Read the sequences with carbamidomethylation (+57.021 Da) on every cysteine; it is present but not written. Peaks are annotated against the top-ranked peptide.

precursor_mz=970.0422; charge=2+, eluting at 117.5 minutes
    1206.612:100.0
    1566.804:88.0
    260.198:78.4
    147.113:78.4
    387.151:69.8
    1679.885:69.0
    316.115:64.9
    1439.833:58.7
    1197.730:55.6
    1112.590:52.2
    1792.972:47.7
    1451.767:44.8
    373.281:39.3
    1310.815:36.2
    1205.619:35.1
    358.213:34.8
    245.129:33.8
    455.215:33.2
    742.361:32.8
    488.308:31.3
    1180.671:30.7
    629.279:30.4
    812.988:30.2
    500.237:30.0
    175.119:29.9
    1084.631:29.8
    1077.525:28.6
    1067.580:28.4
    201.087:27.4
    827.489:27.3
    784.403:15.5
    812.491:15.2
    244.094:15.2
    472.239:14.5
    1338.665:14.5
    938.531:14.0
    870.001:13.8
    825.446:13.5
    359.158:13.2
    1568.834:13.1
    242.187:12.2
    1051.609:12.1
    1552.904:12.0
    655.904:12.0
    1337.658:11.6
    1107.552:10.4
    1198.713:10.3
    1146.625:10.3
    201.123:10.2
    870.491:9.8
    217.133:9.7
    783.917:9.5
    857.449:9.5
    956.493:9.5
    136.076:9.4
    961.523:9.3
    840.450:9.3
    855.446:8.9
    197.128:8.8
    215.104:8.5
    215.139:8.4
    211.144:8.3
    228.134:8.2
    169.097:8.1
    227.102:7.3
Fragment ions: {"147.113": "y1 +K", "260.198": "y2 +I", "373.281": "y3 +I", "488.308": "y4 +D", "827.489": "y7 +PLE", "1084.631": "y9 +TR", "1197.730": "y10 +I", "1310.815": "y11 +L", "655.904": "y11^2+", "1439.833": "y12 +E", "812.491": "y14^2+ +AI", "870.001": "y15^2+ +D", "201.087": "b2 +AE", "316.115": "b3 +D", "387.151": "b4 +A", "500.237": "b5 +I", "629.279": "b6 +E", "742.361": "b7 +L", "855.446": "b8 +I", "956.493": "b9 +T", "1112.590": "b10 +R", "1451.767": "b13 +PLE", "1566.804": "b14 +D", "1679.885": "b15 +I", "840.450": "b15^2+", "1792.972": "b16 +I", "242.187": "y2-H2O", "359.158": "a4", "472.239": "a5", "961.523": "parent-NH3^2+", "197.128": "internal-IT-H2O", "211.144": "internal-PL", "215.139": "internal-IT", "455.215": "internal-PLED"}
Likeliest peptide: AEDAIELITRPLEDIIK (99%)
Chemical formula: C86H147N21O29; Theoretical neutral mass: 1938.0674 Da; Intensity explained: 66%; Cleavages seen: 13 of 16; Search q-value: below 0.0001

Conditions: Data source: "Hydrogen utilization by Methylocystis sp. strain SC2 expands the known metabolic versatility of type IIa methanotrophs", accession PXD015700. The specimen is from Methylocystis hydrogenophila. Sample conditions: strain: SC2; material: cells. Protein digestion was performed with trypsin. Data acquired on Q Exactive.